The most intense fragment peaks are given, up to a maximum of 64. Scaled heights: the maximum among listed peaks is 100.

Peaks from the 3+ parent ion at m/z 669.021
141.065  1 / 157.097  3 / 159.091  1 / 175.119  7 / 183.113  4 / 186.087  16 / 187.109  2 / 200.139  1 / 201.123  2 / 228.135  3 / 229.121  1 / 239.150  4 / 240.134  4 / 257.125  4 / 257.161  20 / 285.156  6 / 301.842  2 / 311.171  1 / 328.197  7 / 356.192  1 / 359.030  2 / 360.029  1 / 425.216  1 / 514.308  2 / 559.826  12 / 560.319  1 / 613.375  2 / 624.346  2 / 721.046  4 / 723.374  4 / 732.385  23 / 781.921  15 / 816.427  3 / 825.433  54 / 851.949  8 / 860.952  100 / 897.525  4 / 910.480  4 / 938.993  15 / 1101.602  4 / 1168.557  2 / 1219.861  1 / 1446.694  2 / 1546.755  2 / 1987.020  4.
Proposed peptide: GAGVASVESEGFGNLVSLRR
Probability correct: 90%
Elemental formula: C85H141N27O29; Monoisotopic mass: 2004.0389 Da; Intensity explained: 88%; Cleavages seen: 9 of 19; Source protein: Tyrosine specific protein phosphatases domain-containing protein (SMACR_02700, A0A8S9A808); Residues: 238-257; Organism: Sordaria macrospora; Measured neutral mass: 2004.041 Da
Explained peaks:
y(16)(2+) 860.952
y(15)(2+) 825.433
y(13)(2+) 732.385
a(4) 257.161
b(3) 186.087
y(14)(2+) 781.921
y(18)(2+) 938.993
y(10)(2+) 559.826
y(16)-H2O(2+) 851.949
a(5) 328.197
y(1) 175.119
b(4) 285.156
y(17)(2+) 910.480
y(8)-NH3 897.525
y(13)-H2O(2+) 723.374
int. SL-H2O 183.113
y(15)-H2O(2+) 816.427
int. NL 228.135
int. GV 157.097
int. SL 201.123
y(5)-NH3 613.375
int. SV 187.109
y(4)-NH3 514.308
y(11)(2+) 624.346
b(6)-H2O 425.216
int. NL-CO 200.139
b(5) 356.192

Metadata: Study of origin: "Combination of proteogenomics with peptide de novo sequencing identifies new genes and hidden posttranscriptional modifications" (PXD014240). The sample analysed here came from Sordaria macrospora. The digestion used trypsin.